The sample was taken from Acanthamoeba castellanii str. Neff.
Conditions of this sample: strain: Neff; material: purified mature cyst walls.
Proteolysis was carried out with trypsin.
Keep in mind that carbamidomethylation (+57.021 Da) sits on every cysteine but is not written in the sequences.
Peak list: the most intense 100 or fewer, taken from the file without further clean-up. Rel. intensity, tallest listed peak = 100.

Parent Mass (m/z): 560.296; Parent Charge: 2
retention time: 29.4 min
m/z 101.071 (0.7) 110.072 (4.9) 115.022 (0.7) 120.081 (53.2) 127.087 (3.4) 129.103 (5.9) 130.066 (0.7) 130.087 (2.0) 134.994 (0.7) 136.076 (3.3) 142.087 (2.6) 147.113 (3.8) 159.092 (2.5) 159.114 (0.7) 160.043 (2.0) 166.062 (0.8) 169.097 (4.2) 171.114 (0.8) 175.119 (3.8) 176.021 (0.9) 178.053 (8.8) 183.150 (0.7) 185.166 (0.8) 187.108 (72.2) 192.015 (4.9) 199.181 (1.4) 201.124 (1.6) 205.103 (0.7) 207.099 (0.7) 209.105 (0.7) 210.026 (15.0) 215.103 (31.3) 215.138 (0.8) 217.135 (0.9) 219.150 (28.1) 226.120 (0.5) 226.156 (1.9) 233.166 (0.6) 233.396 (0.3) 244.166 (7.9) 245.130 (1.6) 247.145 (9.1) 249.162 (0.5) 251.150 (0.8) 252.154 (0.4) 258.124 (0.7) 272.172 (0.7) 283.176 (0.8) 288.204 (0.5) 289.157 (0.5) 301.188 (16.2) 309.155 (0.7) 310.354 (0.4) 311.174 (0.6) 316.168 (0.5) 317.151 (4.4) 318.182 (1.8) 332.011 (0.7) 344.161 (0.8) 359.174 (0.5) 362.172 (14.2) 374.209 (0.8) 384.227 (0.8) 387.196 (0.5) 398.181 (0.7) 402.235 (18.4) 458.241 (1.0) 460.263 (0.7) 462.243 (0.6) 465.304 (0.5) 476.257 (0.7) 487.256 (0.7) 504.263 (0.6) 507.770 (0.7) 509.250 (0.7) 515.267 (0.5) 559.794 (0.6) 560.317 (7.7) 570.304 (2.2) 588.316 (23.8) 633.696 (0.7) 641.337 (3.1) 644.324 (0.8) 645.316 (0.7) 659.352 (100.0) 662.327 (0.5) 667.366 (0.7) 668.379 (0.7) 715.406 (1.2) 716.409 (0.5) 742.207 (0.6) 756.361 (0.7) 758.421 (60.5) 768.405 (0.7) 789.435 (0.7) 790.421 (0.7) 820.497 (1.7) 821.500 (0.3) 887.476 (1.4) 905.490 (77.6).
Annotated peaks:
- immonium F, 120.081
- y1-H2O, 129.103
- y1-NH3, 130.087
- y1, 147.113
- immonium W, 159.092
- int VA, 171.114
- a2, 187.108
- b2, 215.103
- int VF-CO, 219.150
- y2-H2O, 226.156
- y2, 244.166
- int VF, 247.145
- int AW, 258.124
- y3-H2O, 283.176
- y3, 301.188
- int FVA, 318.182
- b3-H2O, 344.161
- int AWT, 359.174
- b3, 362.172
- y4-H2O, 384.227
- y4, 402.235
- int VAWT, 458.241
- int FVAW, 504.263
- y5-H2O, 570.304
- y5, 588.316
- y6-H2O, 641.337
- y6, 659.352
- y7, 758.421
- y8-H2O, 887.476
- y8, 905.490
Call: DVFVAWTGPK
Conf.: very high
Modifications: none
Elemental formula: C54H78N12O14
Monoisotopic mass: 1118.5760 Da
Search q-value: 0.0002
Protein: Cofilin/tropomyosin-type actin-binding protein (ACA1_362580, L8GFX9)
Protein positions: 78-87
Organism: Acanthamoeba castellanii